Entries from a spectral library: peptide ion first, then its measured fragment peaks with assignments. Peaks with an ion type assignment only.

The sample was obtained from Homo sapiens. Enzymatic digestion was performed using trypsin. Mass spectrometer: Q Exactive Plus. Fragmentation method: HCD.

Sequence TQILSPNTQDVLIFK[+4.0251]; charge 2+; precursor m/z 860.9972
(1491.873 | 7)(y13)  (1378.795 | 15)(y12)
(1265.707 | 25)(y11)  (1178.674 | 33)(y10)
(655.306 | 5)(internal PNTQDV)  (623.446 | 4)(y5)
(589.840 | 4)(y10 2+)  (556.237 | 6)(internal PNTQD)
(524.375 | 5)(y4)  (441.208 | 3)(internal PNTQ)
(343.198 | 37)(b3)  (314.207 | 4)(internal ILS)
(298.209 | 8)(y2)  (230.114 | 100)(b2)
(227.176 | 4)(internal IL)  (213.087 | 5)(b2-NH3)
(212.103 | 5)(b2-H2O)  (202.118 | 3)(a2)
(201.124 | 3)(internal LS)  (199.180 | 3)(internal IL-CO)
Match probability: 99%